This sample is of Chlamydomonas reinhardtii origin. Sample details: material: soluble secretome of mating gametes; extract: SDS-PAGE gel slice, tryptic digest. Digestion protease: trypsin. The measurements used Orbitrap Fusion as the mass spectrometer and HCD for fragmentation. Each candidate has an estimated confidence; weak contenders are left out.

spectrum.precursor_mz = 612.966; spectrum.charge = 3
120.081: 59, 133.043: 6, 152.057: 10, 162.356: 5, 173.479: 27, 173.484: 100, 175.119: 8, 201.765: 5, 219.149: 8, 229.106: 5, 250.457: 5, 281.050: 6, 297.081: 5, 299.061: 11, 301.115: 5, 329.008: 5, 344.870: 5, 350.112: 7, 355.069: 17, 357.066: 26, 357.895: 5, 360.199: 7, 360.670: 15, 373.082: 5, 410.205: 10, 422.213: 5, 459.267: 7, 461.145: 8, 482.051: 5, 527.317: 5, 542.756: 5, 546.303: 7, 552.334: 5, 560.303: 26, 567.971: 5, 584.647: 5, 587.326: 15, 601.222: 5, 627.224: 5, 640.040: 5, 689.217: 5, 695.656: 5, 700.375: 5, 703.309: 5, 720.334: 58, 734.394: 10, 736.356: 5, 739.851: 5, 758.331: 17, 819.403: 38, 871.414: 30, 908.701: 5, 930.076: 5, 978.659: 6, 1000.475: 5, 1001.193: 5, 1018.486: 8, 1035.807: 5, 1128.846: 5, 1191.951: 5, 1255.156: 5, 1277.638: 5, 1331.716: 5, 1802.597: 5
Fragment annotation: 120.081 [Imm-F]; 133.043 [Imm-C(cam)]; 301.115 [internal-GDQ]; 360.670 [y_6^2]; 410.205 [y_7^2]; 461.145 [internal-C(cam)GDQ]; 560.303 [y_5]; 703.309 [y_6-17]; 720.334 [y_6]; 758.331 [b_7]; 819.403 [y_7]; 871.414 [b_8]; 1000.475 [b_9-18]; 1018.486 [b_9]
Best match: DDNKGLDLFVC(cam)GDQIK [0.90]
Modifications: carbamidomethylation on C11
Elemental formula: C78H125N21O28S
Calculated mass: 1835.8724 Da
Protein match: aspartate-semialdehyde dehydrogenase (CHLRE_09g389689v5, A8J173)